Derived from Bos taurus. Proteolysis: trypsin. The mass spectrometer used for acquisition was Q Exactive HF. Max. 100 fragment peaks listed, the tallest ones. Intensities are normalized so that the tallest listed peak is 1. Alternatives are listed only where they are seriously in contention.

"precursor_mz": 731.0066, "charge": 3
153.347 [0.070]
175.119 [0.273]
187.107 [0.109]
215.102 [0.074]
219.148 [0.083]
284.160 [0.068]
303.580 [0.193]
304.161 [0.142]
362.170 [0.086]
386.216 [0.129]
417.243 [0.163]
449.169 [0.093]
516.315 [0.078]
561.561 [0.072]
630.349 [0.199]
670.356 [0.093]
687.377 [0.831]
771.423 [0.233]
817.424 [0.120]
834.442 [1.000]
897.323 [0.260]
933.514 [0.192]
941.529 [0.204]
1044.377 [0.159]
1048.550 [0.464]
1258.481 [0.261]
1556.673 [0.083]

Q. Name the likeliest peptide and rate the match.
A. VN[Deamidated]SM[Oxidation]DFGEFVDVFGNVIER 0.95

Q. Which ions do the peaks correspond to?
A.
| m/z | ion |
|---|---|
| 175.12 | y1 |
| 187.11 | a2 |
| 215.10 | b2 |
| 304.16 | y2 |
| 362.17 | FVD internal |
| 417.24 | y3 |
| 449.17 | b4 |
| 516.32 | y4 |
| 630.35 | y5 |
| 670.36 | y6-NH3 |
| 687.38 | y6 |
| 817.42 | y7-NH3 |
| 834.44 | y7 |
| 897.32 | b8 |
| 933.51 | y8 |
| 1048.55 | y9 |
| 1258.48 | b11 |

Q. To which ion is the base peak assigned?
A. The ion y7 gives the peak at m/z 834.442; it corresponds to the last 7 residues (FGNVIER), charge 1+.

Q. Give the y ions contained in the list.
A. y1, y2, y3, y4, y5, y6, y7, y8 and y9.

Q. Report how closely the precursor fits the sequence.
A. Error +1.8 ppm vs. calculated m/z 731.0053.

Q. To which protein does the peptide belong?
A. 2-oxo-4-hydroxy-4-carboxy-5-ureidoimidazoline decarboxylase (URAD, A5PJD0), residues 6 to 24.